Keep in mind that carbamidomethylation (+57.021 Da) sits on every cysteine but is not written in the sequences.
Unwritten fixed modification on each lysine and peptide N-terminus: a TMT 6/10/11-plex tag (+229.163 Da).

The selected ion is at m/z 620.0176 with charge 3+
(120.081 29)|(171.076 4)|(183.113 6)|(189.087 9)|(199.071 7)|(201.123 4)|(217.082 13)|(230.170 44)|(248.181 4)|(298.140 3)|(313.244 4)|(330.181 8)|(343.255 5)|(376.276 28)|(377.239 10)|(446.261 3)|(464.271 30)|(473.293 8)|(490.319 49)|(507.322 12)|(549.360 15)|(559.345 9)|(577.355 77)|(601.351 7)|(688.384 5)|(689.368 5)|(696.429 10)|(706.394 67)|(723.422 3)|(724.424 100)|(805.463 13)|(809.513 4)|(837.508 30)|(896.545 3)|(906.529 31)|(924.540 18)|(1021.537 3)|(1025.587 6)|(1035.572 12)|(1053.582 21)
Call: FSIFLSEVSENK
Probability: 99%
Chemical formula: C80[13C]8H138N16[15N]2O25; Monoisotopic mass: 1857.0290 Da; Explained intensity: 94%; Bonds covered: 10 of 11; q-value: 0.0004; From protein: RCG37902 (Lrrc8b, A6K5Q4); Species: Rattus norvegicus; Observed mass: 1857.031 Da; Order taken from the database: S9-E10
What each peak is:
- 120.081: imm(F)
- 183.113: internal-SI-H2O
- 189.087: internal-SE-CO
- 199.071: internal-SE-H2O
- 201.123: internal-SI
- 217.082: internal-SE
- 230.170: intact tag
- 376.276: y1
- 377.239: b1
- 446.261: b2-H2O
- 464.271: b2
- 473.293: y2-NH3
- 490.319: y2
- 549.360: a3
- 559.345: b3-H2O
- 577.355: b3
- 601.351: y3-H2O
- 688.384: y4-H2O
- 689.368: y4-NH3
- 696.429: a4
- 706.394: y4
- 724.424: b4
- 805.463: y5
- 809.513: a5
- 837.508: b5
- 896.545: a6
- 906.529: b6-H2O
- 924.540: b6
- 1021.537: y7
- 1025.587: a7
- 1035.572: b7-H2O
- 1053.582: b7

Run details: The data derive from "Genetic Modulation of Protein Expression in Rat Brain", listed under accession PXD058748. The analysed material came from Rattus norvegicus. Sample conditions: material: whole brain. Proteolysis was carried out with trypsin. Acquired on Orbitrap Fusion with HCD.